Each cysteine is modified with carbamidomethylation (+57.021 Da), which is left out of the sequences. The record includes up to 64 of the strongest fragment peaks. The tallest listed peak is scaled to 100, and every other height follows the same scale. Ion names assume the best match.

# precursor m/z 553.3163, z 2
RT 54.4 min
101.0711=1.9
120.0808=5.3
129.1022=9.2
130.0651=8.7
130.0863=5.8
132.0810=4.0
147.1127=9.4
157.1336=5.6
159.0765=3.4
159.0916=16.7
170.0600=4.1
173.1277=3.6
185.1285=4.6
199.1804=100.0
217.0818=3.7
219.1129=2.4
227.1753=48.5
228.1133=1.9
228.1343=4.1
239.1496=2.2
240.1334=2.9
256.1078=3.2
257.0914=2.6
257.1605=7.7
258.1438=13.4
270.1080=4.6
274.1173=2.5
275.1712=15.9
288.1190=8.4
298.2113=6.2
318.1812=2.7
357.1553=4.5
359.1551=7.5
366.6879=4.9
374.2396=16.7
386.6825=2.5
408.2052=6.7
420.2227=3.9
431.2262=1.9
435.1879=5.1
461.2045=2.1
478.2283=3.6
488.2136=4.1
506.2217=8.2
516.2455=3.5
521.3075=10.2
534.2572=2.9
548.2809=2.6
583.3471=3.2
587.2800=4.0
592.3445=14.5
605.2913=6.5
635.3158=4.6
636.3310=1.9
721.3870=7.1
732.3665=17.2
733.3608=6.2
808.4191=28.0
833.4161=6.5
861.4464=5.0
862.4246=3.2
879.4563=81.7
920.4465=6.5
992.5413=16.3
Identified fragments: [(147.1127, "y1 +K"), (275.1712, "y2 +Q"), (374.2396, "y3 +V"), (521.3075, "y4 +F"), (592.3445, "y5 +A"), (721.3870, "y6 +E"), (808.4191, "y7 +S"), (879.4563, "y8 +A"), (992.5413, "y9 +L"), (227.1753, "b2 +IL"), (298.2113, "b3 +A"), (129.1022, "y1-H2O"), (130.0863, "y1-NH3"), (257.1605, "y2-H2O"), (258.1438, "y2-NH3"), (861.4464, "y8-H2O"), (862.4246, "y8-NH3"), (431.2262, "y8-H2O^2+"), (199.1804, "a2"), (157.1336, "int LA-CO"), (159.0765, "int AS"), (185.1285, "int LA"), (217.0818, "int SE"), (219.1129, "int AF"), (228.1343, "int VQ"), (270.1080, "int ASE-H2O"), (288.1190, "int ASE"), (318.1812, "int AFV"), (359.1551, "int ASEA"), (435.1879, "int SEAF"), (101.0711, "imm(Q)"), (120.0808, "imm(F)")]
Possible sequences: {"ILASEAFVQK": "99%"}
Calculated mass: 1104.6179 Da
Error: +0.1 ppm
Cleavages seen: 9 of 9
Protein match: Sterol carrier protein 2 (SCP2, P22307)
Order not shown by the fragments: none

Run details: The sample under study is from Homo sapiens. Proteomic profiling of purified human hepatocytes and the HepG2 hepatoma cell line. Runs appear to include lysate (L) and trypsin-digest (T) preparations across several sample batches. Sample conditions: method: Q Exactive, LC-MS/MS. MS2 fragmentation method: HCD.